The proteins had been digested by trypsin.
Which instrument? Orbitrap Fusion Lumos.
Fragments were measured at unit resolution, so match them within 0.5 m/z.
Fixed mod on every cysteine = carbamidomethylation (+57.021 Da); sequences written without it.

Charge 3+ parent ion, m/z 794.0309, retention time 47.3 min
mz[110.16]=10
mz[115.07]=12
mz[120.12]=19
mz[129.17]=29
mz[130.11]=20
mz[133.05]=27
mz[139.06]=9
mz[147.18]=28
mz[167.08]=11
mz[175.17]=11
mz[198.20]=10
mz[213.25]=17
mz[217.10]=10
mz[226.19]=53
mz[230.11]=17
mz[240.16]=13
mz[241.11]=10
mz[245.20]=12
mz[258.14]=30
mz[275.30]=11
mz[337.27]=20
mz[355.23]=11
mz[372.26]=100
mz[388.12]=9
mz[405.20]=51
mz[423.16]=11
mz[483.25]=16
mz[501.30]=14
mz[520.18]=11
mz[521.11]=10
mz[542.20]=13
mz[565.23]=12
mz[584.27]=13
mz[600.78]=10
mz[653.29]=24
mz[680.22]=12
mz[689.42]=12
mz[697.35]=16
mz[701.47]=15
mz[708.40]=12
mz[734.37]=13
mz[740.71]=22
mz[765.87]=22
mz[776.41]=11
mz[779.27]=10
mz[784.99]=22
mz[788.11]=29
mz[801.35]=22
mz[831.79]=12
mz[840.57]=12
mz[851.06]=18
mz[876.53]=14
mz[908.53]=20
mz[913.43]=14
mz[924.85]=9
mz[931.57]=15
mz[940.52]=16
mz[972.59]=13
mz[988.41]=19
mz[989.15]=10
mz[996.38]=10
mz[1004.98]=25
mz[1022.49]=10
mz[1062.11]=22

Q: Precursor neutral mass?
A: 2379.071 Da; that is (m/z − 1.00728) times 3.

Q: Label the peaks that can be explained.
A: {"372.26": "y3", "405.20": "b3", "258.14": "b2", "147.18": "y1", "133.05": "a1", "1004.98": "b18(2+)", "801.35": "y15(2+)", "1062.11": "y19(2+)", "765.87": "y14(2+)", "908.53": "y17(2+)", "988.41": "y18(2+)", "120.12": "immonium F", "851.06": "y16(2+)", "230.11": "a2", "483.25": "y4-H2O", "940.52": "b17(2+)", "697.35": "y13(2+)", "701.47": "y6", "913.43": "y8", "501.30": "y4", "240.16": "b2-H2O", "734.37": "b13(2+)", "542.20": "y10(2+)", "680.22": "b5", "840.57": "b15(2+)", "565.23": "b4", "355.23": "y3-NH3", "275.30": "y2", "110.16": "immonium H", "779.27": "b6", "600.78": "b10(2+)"}

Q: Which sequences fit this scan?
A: CPFCDVAHGRPVAPDAEEPQK (prob. 99%)

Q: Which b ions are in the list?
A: b2, b3, b4, b5, b6, b10, b13, b15, b17 and b18.

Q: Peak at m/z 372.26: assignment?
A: mz=372.26; ion=y3; description=the last 3 residues (PQK), charge 1+

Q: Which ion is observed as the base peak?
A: m/z 372.26 is due to y3, that is, the last 3 residues (PQK), charge 1+.